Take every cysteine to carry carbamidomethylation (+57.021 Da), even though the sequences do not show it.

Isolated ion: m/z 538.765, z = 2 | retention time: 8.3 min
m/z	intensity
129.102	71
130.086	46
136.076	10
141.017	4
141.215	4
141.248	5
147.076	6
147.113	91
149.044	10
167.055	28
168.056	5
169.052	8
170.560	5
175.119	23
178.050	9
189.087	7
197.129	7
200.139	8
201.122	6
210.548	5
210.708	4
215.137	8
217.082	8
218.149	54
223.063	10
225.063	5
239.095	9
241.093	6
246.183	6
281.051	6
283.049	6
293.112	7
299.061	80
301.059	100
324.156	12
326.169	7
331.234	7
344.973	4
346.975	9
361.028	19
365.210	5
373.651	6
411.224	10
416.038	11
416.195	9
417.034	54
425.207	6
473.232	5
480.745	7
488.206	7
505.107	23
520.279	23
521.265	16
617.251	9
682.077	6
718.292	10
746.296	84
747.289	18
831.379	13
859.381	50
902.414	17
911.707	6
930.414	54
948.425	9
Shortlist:
#1 SERDEEIAK [0.99]
PTMs: none
Backbone bonds with an ion: 6 of 8
Organism: Marchantia polymorpha
Stretches of unproven order: S1-E2, R3-D4
Assigned peaks:
y1-H2O 129.10
y1-NH3 130.09
y1 147.11
a2 189.09
y2-H2O 200.14
y2-NH3 201.12
b2 217.08
y2 218.15
y3 331.23
b6++ 373.65
b4 488.21
b5 617.25
b6 746.30
a7 831.38
b7 859.38
a8 902.41
b8 930.41

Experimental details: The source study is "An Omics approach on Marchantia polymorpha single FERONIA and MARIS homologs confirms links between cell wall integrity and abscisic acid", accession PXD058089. The sample was sourced from Marchantia polymorpha. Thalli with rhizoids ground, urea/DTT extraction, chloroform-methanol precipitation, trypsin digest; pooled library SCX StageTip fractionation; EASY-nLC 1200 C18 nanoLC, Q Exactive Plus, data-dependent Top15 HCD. Sample details: run type: fraction series; material: thallus with rhizoids; pooled conditions: Tak-1, Tak-2, Mpfer-1, Mpmri-1; extract: strong cation exchange fractionation; fraction: SCX fraction 5. Protein digestion was performed with trypsin. Run on Q Exactive Plus, fragmented with HCD.